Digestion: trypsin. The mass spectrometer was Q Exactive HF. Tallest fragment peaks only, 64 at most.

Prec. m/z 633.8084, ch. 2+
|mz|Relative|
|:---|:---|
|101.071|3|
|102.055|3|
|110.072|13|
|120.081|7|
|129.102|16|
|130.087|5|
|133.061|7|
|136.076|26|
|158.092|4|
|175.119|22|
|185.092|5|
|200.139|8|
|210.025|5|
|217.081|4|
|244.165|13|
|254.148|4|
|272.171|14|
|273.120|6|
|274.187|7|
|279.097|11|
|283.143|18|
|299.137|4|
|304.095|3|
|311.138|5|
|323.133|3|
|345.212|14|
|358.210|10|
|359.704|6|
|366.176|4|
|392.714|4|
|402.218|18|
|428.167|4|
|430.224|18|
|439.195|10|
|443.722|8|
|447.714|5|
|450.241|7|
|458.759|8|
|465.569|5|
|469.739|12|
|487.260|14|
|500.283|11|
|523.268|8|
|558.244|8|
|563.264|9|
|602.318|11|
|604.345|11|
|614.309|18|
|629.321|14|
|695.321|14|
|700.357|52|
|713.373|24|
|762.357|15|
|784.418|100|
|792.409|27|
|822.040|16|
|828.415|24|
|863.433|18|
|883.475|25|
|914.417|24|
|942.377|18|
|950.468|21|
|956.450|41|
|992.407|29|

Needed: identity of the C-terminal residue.
Lysine, i.e. K.

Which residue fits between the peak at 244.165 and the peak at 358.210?
The residue mass of asparagine (N) is 114.043, which matches the gap of 114.045.

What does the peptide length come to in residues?
11 residues.

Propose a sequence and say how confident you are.
YFQQAEAANPK
P(correct): 99%

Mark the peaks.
{"Imm-Q": 101.071, "Imm-E": 102.055, "Imm-F": 120.081, "y1-H2O": 129.102, "y1-NH3": 130.087, "Imm-Y": 136.076, "y2": 244.165, "a2": 283.143, "b2": 311.138, "y3": 358.210, "b3": 439.195, "y9-H2O++": 469.739, "y5": 500.283, "y6": 629.321, "y7": 700.357, "y8": 828.415}

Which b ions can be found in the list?
b2 and b3.

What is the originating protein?
Tetratricopeptide repeat protein 21B (PPAR00522_LOCUS21948, A0A7S0VL94, Polytomella parva), residues 1057 to 1067.